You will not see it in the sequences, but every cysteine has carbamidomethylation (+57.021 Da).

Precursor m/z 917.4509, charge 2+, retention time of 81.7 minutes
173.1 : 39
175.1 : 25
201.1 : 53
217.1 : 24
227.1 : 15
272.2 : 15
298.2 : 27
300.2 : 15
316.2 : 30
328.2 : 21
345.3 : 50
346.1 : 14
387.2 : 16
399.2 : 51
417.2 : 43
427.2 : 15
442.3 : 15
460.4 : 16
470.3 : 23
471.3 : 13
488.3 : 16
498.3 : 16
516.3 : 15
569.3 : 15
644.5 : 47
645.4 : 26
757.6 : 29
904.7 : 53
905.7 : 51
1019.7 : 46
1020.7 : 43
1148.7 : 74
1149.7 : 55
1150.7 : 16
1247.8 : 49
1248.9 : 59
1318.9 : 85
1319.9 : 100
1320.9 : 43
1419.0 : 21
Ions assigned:
a2	173.1
y1	175.1
b2	201.1
b3-H2O	298.2
b3	316.2
y3-NH3	328.2
y3	345.3
b4-H2O	399.2
b4	417.2
y4-NH3	442.3
a5	488.3
b5-H2O	498.3
b5	516.3
b6-H2O or y5-H2O	569.3
y6	644.5
y6 isotope	645.4
y7	757.6
y8	904.7
y9	1019.7
y10	1148.7
y10 isotope	1149.7
y11	1247.8
y12	1318.9
Candidate: AEDTVAVEDFLGQNGLR (near certain, 99%)
Molecular formula: C78H124N22O29; Calculated monoisotopic mass: 1832.8905 Da; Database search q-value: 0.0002; Precursor neutral mass: 1832.887 Da

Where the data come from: The digesting enzyme was trypsin. Fragmented by HCD. Fragments were measured at unit resolution, so match them within 0.5 m/z.